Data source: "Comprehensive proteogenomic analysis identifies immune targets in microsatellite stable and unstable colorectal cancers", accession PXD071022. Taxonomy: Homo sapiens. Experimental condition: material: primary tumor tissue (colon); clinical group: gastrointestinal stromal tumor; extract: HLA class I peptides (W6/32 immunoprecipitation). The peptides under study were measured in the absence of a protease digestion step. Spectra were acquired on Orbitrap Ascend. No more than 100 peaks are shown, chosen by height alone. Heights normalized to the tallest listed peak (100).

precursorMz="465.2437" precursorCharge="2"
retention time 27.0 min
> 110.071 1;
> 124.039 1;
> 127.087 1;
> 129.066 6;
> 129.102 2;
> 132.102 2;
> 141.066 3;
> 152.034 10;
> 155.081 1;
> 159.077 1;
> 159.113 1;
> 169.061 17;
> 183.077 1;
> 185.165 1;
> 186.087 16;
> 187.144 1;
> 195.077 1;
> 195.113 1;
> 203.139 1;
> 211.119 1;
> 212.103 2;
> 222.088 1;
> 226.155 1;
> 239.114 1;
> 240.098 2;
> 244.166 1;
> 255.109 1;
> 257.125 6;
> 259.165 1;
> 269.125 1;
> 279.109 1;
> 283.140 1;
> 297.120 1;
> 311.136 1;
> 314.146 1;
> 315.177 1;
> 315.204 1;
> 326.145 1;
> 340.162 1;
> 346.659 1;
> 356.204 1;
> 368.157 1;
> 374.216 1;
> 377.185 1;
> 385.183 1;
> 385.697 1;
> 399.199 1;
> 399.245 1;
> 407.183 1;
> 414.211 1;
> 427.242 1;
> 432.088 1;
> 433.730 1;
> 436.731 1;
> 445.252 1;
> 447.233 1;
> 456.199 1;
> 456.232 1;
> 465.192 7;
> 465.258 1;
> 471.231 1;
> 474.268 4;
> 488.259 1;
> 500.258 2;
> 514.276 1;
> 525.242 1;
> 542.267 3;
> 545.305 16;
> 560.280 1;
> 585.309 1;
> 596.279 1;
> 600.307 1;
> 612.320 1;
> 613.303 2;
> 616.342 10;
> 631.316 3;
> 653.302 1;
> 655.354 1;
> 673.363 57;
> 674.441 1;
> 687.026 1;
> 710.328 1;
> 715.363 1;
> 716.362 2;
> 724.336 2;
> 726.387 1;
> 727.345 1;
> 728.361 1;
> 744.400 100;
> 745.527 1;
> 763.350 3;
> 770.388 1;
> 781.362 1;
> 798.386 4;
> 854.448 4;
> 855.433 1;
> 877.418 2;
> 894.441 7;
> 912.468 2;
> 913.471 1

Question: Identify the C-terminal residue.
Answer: It is leucine or isoleucine (L/I).

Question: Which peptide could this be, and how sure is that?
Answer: GQAGAARDAL [0.99]

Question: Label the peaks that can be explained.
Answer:
* 129.066 = int AG
* 132.102 = y1
* 169.061 = b2-NH3
* 186.087 = b2
* 203.139 = y2
* 239.114 = b3-H2O
* 240.098 = b3-NH3
* 257.125 = b3
* 297.120 = b4-NH3
* 314.146 = b4
* 356.204 = int GAAR
* 368.157 = b5-NH3
* 385.183 = b5
* 414.211 = int AARD
* 436.731 = y9 2+
* 474.268 = y4
* 545.305 = y5
* 612.320 = b7
* 616.342 = y6
* 655.354 = y7-H2O
* 673.363 = y7
* 710.328 = b8-NH3
* 726.387 = y8-H2O
* 727.345 = b8
* 744.400 = y8
* 770.388 = a9
* 781.362 = b9-NH3
* 798.386 = b9
* 854.448 = y9-H2O
* 855.433 = y9-NH3